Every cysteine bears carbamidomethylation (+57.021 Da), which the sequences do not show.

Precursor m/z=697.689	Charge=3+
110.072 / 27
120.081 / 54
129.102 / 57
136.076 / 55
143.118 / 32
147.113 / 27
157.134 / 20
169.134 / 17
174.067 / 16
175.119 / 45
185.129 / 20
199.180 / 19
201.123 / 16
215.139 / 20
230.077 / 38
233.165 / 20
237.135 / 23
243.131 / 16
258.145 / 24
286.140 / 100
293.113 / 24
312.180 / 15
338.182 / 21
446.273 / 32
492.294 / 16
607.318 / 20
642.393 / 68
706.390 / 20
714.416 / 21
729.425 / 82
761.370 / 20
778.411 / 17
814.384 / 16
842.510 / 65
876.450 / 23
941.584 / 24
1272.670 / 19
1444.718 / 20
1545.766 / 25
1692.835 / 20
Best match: unknown

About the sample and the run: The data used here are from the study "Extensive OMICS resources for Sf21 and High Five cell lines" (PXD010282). Species listed for the study: Spodoptera frugiperda and Trichoplusia ni. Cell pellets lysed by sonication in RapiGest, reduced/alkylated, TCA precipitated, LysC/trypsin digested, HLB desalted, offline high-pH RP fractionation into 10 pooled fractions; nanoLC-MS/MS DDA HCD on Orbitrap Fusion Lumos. Conditions of this sample: strain: Sf21; material: cells; extract: tryptic peptides, high pH reversed-phase prefractionated; method: MaxQuant Andromeda peak list, HCD FTMS. Proteolytic enzyme: trypsin. Where isotope peaks gave a fragment's charge, it was converted to its singly charged m/z.